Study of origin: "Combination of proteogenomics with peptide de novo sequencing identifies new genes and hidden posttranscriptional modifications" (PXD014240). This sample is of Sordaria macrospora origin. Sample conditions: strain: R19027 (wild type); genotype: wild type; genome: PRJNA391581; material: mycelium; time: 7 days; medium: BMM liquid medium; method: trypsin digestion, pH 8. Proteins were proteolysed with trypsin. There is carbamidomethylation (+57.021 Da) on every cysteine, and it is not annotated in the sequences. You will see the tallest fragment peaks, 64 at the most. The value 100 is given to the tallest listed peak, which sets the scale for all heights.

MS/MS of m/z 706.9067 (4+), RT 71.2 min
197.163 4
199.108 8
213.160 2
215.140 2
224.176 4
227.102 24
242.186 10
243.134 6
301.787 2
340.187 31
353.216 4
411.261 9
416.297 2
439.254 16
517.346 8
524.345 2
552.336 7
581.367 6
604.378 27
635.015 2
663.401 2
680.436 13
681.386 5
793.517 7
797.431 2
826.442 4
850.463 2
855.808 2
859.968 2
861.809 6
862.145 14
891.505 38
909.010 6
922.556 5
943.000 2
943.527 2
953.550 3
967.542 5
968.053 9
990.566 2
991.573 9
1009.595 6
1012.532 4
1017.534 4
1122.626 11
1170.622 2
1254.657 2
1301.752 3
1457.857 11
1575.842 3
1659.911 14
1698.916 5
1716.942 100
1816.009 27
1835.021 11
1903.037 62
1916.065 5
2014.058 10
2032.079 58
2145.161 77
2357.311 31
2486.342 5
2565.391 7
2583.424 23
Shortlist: {"KLPELVLESVGSDRPLTVWTSTLKR": "99%"}
Modified residues: none
Mass error: +4.2 ppm
Cleavages seen: 18 of 24
Organism: Sordaria macrospora
Measured neutral mass: 2823.598 Da
Peaks accounted for: {"int(PE-CO)": 199.108, "int(LV)": 213.160, "int(LT)": 215.140, "b_2-H2O": 224.176, "int(PE)": 227.102, "b_2": 242.186, "int(EL)": 243.134, "int(LPE)": 340.187, "y_6(2+)": 353.216, "int(PLTV)": 411.261, "y_3": 416.297, "int(PELV)": 439.254, "y_4": 517.346, "int(PELVL)": 552.336, "b_5": 581.367, "y_5": 604.378, "y_17(3+)": 635.015, "b_6-NH3": 663.401, "b_6": 680.436, "int(PELVLE)": 681.386, "b_7": 793.517, "y_15-NH3(2+)": 850.463, "y_23(3+)": 861.809, "y_23(3+) M+1": 862.145, "y_7": 891.505, "b_17-H2O(2+)": 909.010, "b_8": 922.556, "b_18(2+)": 967.542, "y_8": 990.566, "b_9-H2O": 991.573, "b_9": 1009.595, "y_20(2+)": 1122.626, "y_11": 1301.752, "y_12": 1457.857, "y_14": 1659.911, "y_15-H2O": 1698.916, "y_15": 1716.942, "y_16": 1816.009, "b_17": 1835.021, "y_17": 1903.037, "b_18-H2O": 1916.065, "y_18-H2O": 2014.058, "y_18": 2032.079, "y_19": 2145.161, "y_21": 2357.311, "y_22": 2486.342, "y_23-H2O": 2565.391, "y_23": 2583.424}